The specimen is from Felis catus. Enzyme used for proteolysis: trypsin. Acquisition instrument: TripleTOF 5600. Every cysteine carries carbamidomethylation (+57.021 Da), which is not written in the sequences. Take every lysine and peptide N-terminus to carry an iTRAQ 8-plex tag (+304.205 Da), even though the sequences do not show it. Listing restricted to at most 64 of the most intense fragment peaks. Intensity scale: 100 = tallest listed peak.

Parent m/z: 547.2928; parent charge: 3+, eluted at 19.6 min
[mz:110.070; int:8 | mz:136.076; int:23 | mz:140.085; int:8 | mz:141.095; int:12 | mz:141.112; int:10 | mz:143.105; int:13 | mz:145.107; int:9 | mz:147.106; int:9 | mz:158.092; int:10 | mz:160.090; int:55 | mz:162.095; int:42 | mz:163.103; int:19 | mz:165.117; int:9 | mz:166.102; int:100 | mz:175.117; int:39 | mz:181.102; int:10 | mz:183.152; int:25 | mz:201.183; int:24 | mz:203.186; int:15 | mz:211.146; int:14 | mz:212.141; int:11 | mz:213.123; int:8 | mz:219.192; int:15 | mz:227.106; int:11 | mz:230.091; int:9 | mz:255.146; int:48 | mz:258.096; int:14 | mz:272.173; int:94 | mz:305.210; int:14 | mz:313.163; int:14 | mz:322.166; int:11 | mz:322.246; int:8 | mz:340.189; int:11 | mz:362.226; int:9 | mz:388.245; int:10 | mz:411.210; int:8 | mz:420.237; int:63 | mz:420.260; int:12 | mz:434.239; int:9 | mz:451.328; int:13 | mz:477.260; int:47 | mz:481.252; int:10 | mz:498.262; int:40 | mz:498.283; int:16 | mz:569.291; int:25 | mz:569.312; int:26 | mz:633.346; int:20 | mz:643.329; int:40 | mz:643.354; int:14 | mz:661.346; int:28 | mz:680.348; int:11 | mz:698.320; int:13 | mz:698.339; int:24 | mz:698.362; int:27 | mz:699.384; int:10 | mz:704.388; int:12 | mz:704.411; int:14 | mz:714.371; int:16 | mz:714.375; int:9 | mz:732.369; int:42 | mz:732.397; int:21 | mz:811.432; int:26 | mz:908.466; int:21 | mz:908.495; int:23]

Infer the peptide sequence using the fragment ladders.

The uncharged mass of the precursor at m/z 547.2928 (3+) is 1638.857 Da.

For the y series, read from the C-terminus and start from water plus a proton (19.018):
y1 175.117: +156.099 = R
y2 272.173: +97.056 = P
y4 498.262: +226.089 = a gap that could be E + P
y5 569.312: +71.050 = A
y6 698.339: +129.027 = E
y7 811.432: +113.093 = L/I
y8 908.495: +97.063 = P
From the final y ion to the full peptide (MH+): 731.37 = an unread stretch

b fragments, read from the N-terminus, starting with one proton (1.007):
b1 420.237: +419.230 = D with the terminal +304.21
b2 477.260: +57.023 = G
b4 661.346: +184.086 = a gap that could be P + S
b5 732.369: +71.023 = A

Putting the steps together: DG[gap 184.086]APLEA[gap 226.089]PR. This is not a full sequence. L stands for leucine or isoleucine, which have the same mass.

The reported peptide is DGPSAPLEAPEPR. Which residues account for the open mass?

PS weighs 184.085, for the gap of 184.086.
PE weighs 226.095, for the gap of 226.089.
The whole peptide comes to 1638.852 Da, against 1638.857 measured.

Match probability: 0.99
Labelled peaks: 175.117 -> y_1, 272.173 -> y_2, 498.262 -> y_4, 569.312 -> y_5, 698.339 -> y_6, 811.432 -> y_7, 908.495 -> y_8, 420.237 -> b_1, 477.260 -> b_2, 661.346 -> b_4, 732.369 -> b_5, 158.092 -> y_1-NH3, 255.146 -> y_2-NH3, 680.348 -> y_6-H2O, 481.252 -> y_9-H2O^2, 643.329 -> b_4-H2O, 714.371 -> b_5-H2O, 633.346 -> a_4, 704.388 -> a_5, 211.146 -> internal PL, 340.189 -> internal PLE, 305.210 -> tag ion